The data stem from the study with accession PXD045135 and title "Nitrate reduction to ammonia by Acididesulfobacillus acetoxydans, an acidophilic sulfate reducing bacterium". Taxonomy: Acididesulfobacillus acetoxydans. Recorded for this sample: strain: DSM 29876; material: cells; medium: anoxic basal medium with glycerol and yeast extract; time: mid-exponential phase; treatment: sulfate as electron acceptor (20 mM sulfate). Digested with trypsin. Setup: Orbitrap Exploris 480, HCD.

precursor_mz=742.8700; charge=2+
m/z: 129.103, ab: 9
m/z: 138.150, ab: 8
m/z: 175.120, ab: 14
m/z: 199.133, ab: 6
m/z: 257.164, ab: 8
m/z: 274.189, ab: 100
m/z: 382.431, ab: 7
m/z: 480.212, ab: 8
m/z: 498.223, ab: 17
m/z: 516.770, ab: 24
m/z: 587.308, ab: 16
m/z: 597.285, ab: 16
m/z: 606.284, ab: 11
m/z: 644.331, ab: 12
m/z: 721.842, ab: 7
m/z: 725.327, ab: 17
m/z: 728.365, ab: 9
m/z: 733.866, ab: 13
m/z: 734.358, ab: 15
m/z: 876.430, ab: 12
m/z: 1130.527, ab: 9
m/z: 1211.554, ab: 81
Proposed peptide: ISHDRPEFNDVR (prob. 0.90)
Mods: none
Calculated mass: 1483.7168 Da
Error: +5.8 ppm
Share of listed intensity explained: 69%
Cleavages seen: 4 of 11
From protein: UPF0229 protein ABC1477 (DEACI_1901, A0A8S0XWT2)
Protein positions: 145-156
Measured neutral mass: 1483.725 Da
Order taken from the database: I1-D4, P6-D10
Explained peaks: 274.189 y2+; 1211.554 b10+; 516.770 y8++; 734.358 precursor-NH3++; 175.120 y1+; 733.866 precursor-H2O++; 876.430 y7+; 606.284 b10++; 1130.527 y9-NH3+; 257.164 y2-NH3+